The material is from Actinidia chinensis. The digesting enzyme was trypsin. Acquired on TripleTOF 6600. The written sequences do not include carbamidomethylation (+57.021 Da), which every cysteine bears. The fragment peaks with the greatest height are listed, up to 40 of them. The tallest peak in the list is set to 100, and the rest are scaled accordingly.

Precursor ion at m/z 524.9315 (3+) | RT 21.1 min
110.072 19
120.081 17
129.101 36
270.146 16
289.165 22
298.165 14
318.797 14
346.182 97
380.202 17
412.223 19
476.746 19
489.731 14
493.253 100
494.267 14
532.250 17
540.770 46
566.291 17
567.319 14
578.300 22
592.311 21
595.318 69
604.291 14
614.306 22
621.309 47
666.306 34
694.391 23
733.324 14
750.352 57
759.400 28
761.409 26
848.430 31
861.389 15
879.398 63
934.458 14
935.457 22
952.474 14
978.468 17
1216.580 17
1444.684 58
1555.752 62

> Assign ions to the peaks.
[(289.165, "y3"), (346.182, "y4"), (493.253, "y5"), (621.309, "y6"), (750.352, "y7"), (879.398, "y8"), (978.468, "y9"), (489.731, "y9++"), (1216.580, "y11"), (666.306, "y12++"), (1444.684, "y13"), (595.318, "b5"), (298.165, "b5++"), (694.391, "b6"), (412.223, "b7++"), (952.474, "b8"), (476.746, "b8++"), (540.770, "b9++"), (614.306, "b10++"), (604.291, "y6-NH3"), (733.324, "y7-NH3"), (861.389, "y8-H2O"), (578.300, "b5-NH3"), (934.458, "b8-H2O"), (935.457, "b8-NH3"), (532.250, "b9-NH3++"), (110.072, "immonium H"), (120.081, "immonium F")]

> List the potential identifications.
1. KLDTHVEEQFGGGR | 0.99